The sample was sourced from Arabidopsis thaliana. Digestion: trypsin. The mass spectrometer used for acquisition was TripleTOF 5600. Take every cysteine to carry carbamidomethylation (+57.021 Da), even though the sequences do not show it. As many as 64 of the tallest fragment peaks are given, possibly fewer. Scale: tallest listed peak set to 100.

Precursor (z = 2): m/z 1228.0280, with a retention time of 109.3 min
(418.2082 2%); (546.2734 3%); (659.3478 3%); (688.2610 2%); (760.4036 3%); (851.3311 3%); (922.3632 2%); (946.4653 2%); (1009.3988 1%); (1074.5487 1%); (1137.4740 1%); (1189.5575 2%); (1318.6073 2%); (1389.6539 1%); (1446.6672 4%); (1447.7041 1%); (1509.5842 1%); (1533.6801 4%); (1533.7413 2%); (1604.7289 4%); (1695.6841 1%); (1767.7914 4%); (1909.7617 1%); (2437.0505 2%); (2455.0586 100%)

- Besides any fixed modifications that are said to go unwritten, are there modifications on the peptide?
  Yes. To be listed: oxidation on M1.

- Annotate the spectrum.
  418.2082 (y3) | 546.2734 (y4) | 659.3478 (y5) | 688.2610 (b5) | 760.4036 (y6) | 851.3311 (b6) | 922.3632 (b7) | 946.4653 (y7) | 1009.3988 (b8) | 1074.5487 (y8) | 1137.4740 (b10) | 1189.5575 (y9) | 1318.6073 (y10) | 1389.6539 (y11) | 1446.6672 (y12) | 1509.5842 (b13) | 1533.6801 (y13) | 1604.7289 (y14) | 1695.6841 (b14) | 1767.7914 (y15) | 1909.7617 (b16) | 2455.0586 (precursor)

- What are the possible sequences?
  1) M(ox)VYDYYASGAEDQWTLQENR	very strong, 99%

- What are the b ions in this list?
  b5, b6, b7, b8, b10, b13, b14 and b16.

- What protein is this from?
  Glycolate oxidase 1 (GLO1, Q9LRR9), residues 20 to 39 (not unique: other genes encoding it, 8).

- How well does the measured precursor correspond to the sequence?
  Error -0.8 ppm vs. calculated m/z 1228.0290.